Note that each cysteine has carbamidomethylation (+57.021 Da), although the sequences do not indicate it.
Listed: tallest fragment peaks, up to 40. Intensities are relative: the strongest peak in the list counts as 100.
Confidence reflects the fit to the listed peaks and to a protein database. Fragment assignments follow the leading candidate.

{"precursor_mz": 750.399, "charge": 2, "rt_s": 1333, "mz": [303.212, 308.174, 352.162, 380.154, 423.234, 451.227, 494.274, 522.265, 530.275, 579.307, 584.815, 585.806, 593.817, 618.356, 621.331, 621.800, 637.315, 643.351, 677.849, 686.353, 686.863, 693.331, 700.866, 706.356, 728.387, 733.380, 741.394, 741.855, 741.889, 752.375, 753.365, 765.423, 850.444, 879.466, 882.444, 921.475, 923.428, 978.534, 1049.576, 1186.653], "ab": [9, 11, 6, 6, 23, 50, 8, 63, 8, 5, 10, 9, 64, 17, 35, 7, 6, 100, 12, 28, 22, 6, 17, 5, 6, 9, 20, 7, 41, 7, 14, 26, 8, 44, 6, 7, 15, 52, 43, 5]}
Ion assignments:
303.212  y2
618.356  y5
765.423  y6
879.466  y7
978.534  y8
1049.576  y9
593.817  y10^2
643.351  y11^2
700.866  y12^2
451.227  b4
522.265  b5
621.331  b6
882.444  b8
584.815  y10-H2O^2
423.234  a4
494.274  a5
741.394  parent-H2O^2
741.889  parent-NH3^2
352.162  internal DVH
Proposed peptide: VDVHAVNFTVDRK (99%)
Mods: none
Formula: C66H106N20O20
Explained intensity: 75%
Bond coverage: 9 of 12
Protein match: Sigma 54 modulation protein/ribosomal protein S30EA (yvyD, A0A1G5KGU1)
Order not fixed by the main ion series: T9-D11, R12-K13

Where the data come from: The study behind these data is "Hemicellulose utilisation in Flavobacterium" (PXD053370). Origin (species): Flavobacterium sp. F52. Cultures harvested at mid-late growth, lysed by boiling in LDS buffer, single SDS-PAGE gel band excised, reduced/alkylated, trypsin digested; nanoLC-ESI-MS/MS on Orbitrap Fusion, 60 min gradient, 25 cm column; MaxQuant LFQ. Sample conditions: strain: DSM2064 (UW101); material: whole cells; medium: minimal A medium with xyloglucan. Digest: trypsin. Acquired on Orbitrap Fusion.